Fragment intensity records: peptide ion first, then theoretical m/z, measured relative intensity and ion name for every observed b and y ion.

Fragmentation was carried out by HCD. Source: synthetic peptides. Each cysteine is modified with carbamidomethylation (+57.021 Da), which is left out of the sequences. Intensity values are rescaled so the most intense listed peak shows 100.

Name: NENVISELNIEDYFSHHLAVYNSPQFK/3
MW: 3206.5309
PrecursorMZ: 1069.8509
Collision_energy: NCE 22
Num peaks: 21
147.113 2 y1
244.093 38 b2
358.136 46 b3
457.204 97 b4
519.293 5 y4
570.288 37 b5
657.320 6 b6
786.363 4 b7
883.431 7 y7
899.447 6 b8
919.455 6 y15(2+)
976.968 6 y16(2+)
1041.489 23 y17(2+)
1053.536 6 y9
1098.031 6 y18(2+)
1155.053 26 y19(2+)
1211.595 31 y20(2+)
1276.116 17 y21(2+)
1319.632 100 y22(2+)
1376.174 79 y23(2+)
1425.708 5 y24(2+)

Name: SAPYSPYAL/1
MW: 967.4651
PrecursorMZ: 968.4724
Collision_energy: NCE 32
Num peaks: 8
203.139 9 y2
256.129 9 b3
366.202 15 y3
419.193 35 b4
463.255 100 y4
550.287 24 y5
810.403 38 y7
837.378 7 b8

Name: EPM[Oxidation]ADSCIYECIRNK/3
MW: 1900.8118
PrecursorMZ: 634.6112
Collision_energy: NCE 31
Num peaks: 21
147.113 14 y1
227.103 3 b2
261.156 8 y2
265.674 1 y4(2+)
345.689 9 y5(2+)
410.211 8 y6(2+)
417.257 22 y3
491.742 34 y7(2+)
530.341 12 y4
548.284 17 y8(2+)
628.300 28 y9(2+)
671.816 90 y10(2+)
690.372 44 y5
729.329 92 y11(2+)
764.848 100 y12(2+)
819.414 56 y6
838.365 35 y13(2+)
982.477 71 y7
1095.562 13 y8
1255.592 3 y9
1342.624 3 y10

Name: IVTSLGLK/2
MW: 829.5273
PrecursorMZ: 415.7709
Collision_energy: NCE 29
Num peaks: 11
147.113 3 y1
213.160 16 b2
260.197 3 y2
314.207 1 b3
317.218 10 y3
359.229 1 y7(2+)
430.302 6 y4
517.334 7 y5
571.345 1 b6
618.382 100 y6
717.451 30 y7

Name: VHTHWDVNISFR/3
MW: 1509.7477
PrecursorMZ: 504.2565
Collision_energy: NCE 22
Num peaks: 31
175.119 4 y1
205.113 1 y3(2+)
237.135 27 b2
238.124 2 b4(2+)
261.655 6 y4(2+)
318.677 10 y5(2+)
322.187 8 y2
331.164 14 b5(2+)
338.182 3 b3
368.211 6 y6(2+)
388.677 95 b6(2+)
409.219 84 y3
425.725 1 y7(2+)
438.212 61 b7(2+)
475.241 20 b4
495.233 100 b8(2+)
518.764 17 y8(2+)
522.303 45 y4
551.775 21 b9(2+)
587.294 4 y9(2+)
595.291 3 b10(2+)
636.346 61 y5
637.817 46 y10(2+)
661.320 2 b5
706.347 10 y11(2+)
735.415 17 y6
776.347 12 b6
850.442 12 y7
875.416 8 b7
989.459 10 b8
1036.521 5 y8

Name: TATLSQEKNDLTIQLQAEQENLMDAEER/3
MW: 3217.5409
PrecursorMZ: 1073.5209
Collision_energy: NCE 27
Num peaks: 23
175.119 23 y1
304.162 32 y2
433.204 19 y3
504.241 43 y4
619.268 46 y5
651.830 19 b12(2+)
750.309 70 y6
772.402 29 b14(2+)
828.944 23 b15(2+)
863.393 41 y7
928.492 21 b17(2+)
977.436 59 y8
1088.522 18 b10
1106.478 58 y9
1201.606 25 b11
1234.537 63 y10
1302.654 36 b12
1363.579 65 y11
1415.738 35 b13
1434.617 100 y12
1543.796 13 b14
1562.675 43 y13
1675.759 31 y14

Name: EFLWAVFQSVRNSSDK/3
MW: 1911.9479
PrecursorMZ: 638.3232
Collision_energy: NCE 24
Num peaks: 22
147.113 1 y1
262.140 1 y2
277.118 12 b2
353.678 1 y6(2+)
390.202 5 b3
403.212 1 y7(2+)
446.728 2 y8(2+)
510.757 3 y9(2+)
550.247 1 y5
576.282 2 b4
584.291 28 y10(2+)
633.826 37 y11(2+)
647.319 1 b5
669.344 100 y12(2+)
746.387 1 b6
762.384 68 y13(2+)
805.416 1 y7
818.926 29 y14(2+)
892.448 2 y8
892.460 2 y15(2+)
1020.507 1 y9
1167.575 1 y10

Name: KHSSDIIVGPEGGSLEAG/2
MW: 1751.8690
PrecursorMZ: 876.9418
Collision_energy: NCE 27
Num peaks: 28
147.076 1 y2
266.161 7 b2
276.119 6 y3
353.193 2 b3
389.203 3 y4
476.235 3 y5
555.252 8 b5
582.306 5 b11(2+)
590.278 7 y7
610.817 2 b12(2+)
639.328 6 b13(2+)
668.336 25 b6
682.844 29 b14(2+)
739.386 21 b15(2+)
781.420 47 b7
803.907 71 b16(2+)
816.373 18 y9
839.426 48 b17(2+)
873.395 66 y10
880.489 100 b8
937.510 18 b9
972.463 22 y11
1085.547 5 y12
1163.605 12 b11
1220.627 5 b12
1277.648 4 b13
1364.680 5 b14
1477.765 3 b15

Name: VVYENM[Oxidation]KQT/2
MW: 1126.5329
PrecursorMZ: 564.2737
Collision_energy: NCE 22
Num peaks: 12
120.066 12 y1
199.144 100 b2
248.124 8 y2
362.207 26 b3
376.219 12 y3
491.250 28 b4
504.745 16 b8(2+)
523.254 14 y4
637.297 7 y5
766.340 15 y6
880.423 7 b7
1008.482 3 b8